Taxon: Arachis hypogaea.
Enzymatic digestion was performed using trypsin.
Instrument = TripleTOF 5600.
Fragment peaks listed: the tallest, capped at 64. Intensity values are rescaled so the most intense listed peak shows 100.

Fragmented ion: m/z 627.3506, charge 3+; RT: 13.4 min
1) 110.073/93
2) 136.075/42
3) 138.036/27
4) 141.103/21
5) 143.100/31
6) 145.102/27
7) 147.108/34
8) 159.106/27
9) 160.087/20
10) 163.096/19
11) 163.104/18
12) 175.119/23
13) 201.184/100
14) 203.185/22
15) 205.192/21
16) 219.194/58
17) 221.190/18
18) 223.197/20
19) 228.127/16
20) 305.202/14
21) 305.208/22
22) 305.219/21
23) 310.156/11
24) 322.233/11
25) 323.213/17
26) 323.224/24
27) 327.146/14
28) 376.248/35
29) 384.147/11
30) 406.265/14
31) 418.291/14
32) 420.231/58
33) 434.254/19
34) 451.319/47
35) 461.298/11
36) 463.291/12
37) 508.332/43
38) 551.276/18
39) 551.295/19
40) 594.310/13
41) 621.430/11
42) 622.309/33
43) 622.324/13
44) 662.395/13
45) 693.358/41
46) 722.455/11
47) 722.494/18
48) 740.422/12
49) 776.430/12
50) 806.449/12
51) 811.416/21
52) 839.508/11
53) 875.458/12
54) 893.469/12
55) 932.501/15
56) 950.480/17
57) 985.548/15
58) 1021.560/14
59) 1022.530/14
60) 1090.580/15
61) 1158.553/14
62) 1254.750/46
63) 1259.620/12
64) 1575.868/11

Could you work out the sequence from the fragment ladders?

With m/z 627.3506 and charge 3+, the precursor has a neutral mass of 1879.030 Da.

y series, read from the C-terminus, starting from water plus a proton (19.018):
y1 451.319: +432.301 = K(+304.21)
y2 508.332: +57.013 = G
y3 621.430: +113.098 = L/I
What is left from the last y ion to MH+: 1258.61 = an open gap

Series: b; read from: N-terminus; start: a proton (1.007):
b1 420.231: +419.224 = D with the terminal +304.21
b2 551.276: +131.045 = M
b3 622.324: +71.048 = A
b4 693.358: +71.034 = A
b5 806.449: +113.091 = L/I
b6 893.469: +87.020 = S
b7 950.480: +57.011 = G
b 1259.620: +309.140 = an open gap
Final b -> MH+ less water: 602.41 = an open gap

Reading, N- to C-terminus: [+304.2054]-DMAALSG<gap 309.140>LGK[+304.2054] (unresolved stretches are given as masses). Read L as L or I.

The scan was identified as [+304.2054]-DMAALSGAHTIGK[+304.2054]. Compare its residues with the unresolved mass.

309.140 Da is AHT, whose residues add up to 309.144.
The whole peptide comes to 1879.045 Da, against 1879.030 measured.

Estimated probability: 99%
Peak annotations:
451.319  y1+ +K[+304.2054]
508.332  y2+ +G
621.430  y3+ +I
420.231  b1+ +[+304.2054]-D
551.276  b2+ +M
622.324  b3+ +A
693.358  b4+ +A
806.449  b5+ +L
893.469  b6+ +S
950.480  b7+ +G
1259.620  b10+ +AHT
875.458  b6-H2O+
110.073  imm. H